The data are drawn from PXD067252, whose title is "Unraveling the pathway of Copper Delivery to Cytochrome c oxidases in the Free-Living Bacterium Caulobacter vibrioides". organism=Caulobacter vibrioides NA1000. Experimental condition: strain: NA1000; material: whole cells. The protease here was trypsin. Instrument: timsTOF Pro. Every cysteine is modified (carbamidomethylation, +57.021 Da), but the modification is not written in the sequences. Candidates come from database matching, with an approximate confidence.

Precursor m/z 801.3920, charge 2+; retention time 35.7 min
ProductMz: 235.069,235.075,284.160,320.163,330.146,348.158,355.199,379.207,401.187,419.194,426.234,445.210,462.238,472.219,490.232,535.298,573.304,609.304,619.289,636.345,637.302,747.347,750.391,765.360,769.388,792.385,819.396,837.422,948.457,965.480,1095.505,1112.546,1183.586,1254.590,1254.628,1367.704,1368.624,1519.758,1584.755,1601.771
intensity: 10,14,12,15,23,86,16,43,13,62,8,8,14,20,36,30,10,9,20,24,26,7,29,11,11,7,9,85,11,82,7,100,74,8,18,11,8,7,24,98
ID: M[Oxidation]SLAAFQSNTGVGFR, 99%
Mods: oxidation on M1; Chemical formula: C69H108N20O22S; Calculated mass: 1600.7668 Da; Mass error: +1.7 ppm; Matched intensity: 93%; Order not fixed by the main ion series: M1-S2, G11-V12, G13-R15
Fragment matches: y3 +GFR = 379.207 | y5 +GV = 535.298 | y6 +T = 636.345 | y7 +N = 750.391 | y8 +S = 837.422 | y9 +Q = 965.480 | y10 +F = 1112.546 | y11 +A = 1183.586 | y12 +A = 1254.628 | y13 +L = 1367.704 | b2 +M[Oxidation]S = 235.075 | b3 +L = 348.158 | b4 +A = 419.194 | b5 +A = 490.232 | b6 +F = 637.302 | b7 +Q = 765.360 | y9-NH3 = 948.457 | b3-CH4SO = 284.160 | b3-H2O = 330.146 | b4-CH4SO = 355.199 | b4-H2O = 401.187 | b5-CH4SO = 426.234 | b5-H2O = 472.219 | b6-CH4SO = 573.304 | b6-H2O = 619.289 | b7-H2O = 747.347 | a3 = 320.163 | a5 = 462.238 | a6 = 609.304 | precursor-CH4SO^2 = 769.388 | precursor-H2O^2 = 792.385 | precursor = 1601.771